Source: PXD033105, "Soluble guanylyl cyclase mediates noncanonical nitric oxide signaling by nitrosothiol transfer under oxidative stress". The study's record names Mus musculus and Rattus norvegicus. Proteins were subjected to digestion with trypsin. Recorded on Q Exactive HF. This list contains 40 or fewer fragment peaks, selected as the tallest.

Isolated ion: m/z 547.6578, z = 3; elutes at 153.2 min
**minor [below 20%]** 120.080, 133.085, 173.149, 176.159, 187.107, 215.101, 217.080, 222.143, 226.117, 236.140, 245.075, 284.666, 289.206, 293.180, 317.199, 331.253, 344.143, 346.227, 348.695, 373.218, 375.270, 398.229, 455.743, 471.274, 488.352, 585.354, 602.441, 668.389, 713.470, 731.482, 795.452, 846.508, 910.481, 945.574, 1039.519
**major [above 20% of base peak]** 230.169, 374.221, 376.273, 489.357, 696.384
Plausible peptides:
1) [TMT6plex]-SGPPQVDELLK[TMT6plex] | 99%
Mods: a TMT 6/10/11-plex tag on the N-terminus and a TMT 6/10/11-plex tag on K11
Molecular formula: C68[13C]8H127N15[15N]2O22
Theoretical neutral mass: 1639.9551 Da
Error: -2.1 ppm
Share of listed intensity explained: 81%
From protein: A-kinase anchor protein 1, mitochondrial (Akap1, O88884)
Location: 237-247
Precursor neutral mass: 1639.952 Da
Stretches of unproven order: P4-Q5
Peaks accounted for:
187.107,int VD-28
215.101,int VD
217.080,int DE-28
226.117,int PQ
230.169,intact tag
245.075,int DE
289.206,a1
317.199,b1
344.143,int VDE
346.227,a2
374.221,b2
376.273,y1
471.274,b3
489.357,y2
602.441,y3
668.389,a5
696.384,b5
713.470,y4-18
731.482,y4
795.452,b6
846.508,y5
910.481,b7
945.574,y6
1039.519,b8